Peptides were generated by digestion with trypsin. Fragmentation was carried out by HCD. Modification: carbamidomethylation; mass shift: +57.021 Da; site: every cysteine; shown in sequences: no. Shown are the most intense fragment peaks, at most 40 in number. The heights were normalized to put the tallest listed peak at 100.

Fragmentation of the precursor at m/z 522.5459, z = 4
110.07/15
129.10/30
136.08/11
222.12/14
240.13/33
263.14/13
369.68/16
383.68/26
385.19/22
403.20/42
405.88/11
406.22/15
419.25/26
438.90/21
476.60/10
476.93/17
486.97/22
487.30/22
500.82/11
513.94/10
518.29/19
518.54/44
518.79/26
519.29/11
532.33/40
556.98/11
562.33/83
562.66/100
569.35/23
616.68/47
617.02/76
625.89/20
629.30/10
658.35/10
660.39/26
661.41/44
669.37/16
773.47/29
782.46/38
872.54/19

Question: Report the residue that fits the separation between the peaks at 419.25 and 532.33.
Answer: The gap is 113.08, which matches leucine or isoleucine (L/I), residue mass 113.08.

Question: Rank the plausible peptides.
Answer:
#1 [Gln->pyro-Glu]-QKYPEHAIHKVLQLMLR (0.99)

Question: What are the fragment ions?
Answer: 562.66 -> y14+++ isotope, 562.33 -> y14+++, 617.02 -> y15+++ isotope, 616.68 -> y15+++, 661.41 -> y11++, 518.54 -> precursor-NH3++++ isotope, 403.20 -> b3, 532.33 -> y4, 240.13 -> b2, 773.47 -> y6, 419.25 -> y3, 660.39 -> y5, 518.79 -> precursor-NH3++++ 2nd isotope, 383.68 -> b6++, 569.35 -> y9++, 385.19 -> b3-H2O, 487.30 -> y12+++ isotope, 486.97 -> y12+++, 438.90 -> b11+++, 625.89 -> y10++, 518.29 -> precursor-NH3++++, 872.54 -> y7, 476.93 -> b12+++ isotope, 406.22 -> b10+++ isotope, 110.07 -> imm H, 222.12 -> b2-H2O, 405.88 -> b10+++, 556.98 -> b14+++, 519.29 -> b13+++, 136.08 -> imm Y, 500.82 -> y8++, 476.60 -> b12+++, 629.30 -> b5

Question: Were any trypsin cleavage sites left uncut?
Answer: Cleavage did not occur after K2 and K10; the total is 2.

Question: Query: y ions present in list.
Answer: y3, y4, y5, y6, y7, y8, y9, y10, y11, y12, y14 and y15.

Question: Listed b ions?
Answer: b2, b3, b5, b6, b10, b11, b12, b13 and b14.

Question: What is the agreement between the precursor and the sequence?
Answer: Since the calculated m/z is 522.5450, the error works out to +1.7 ppm.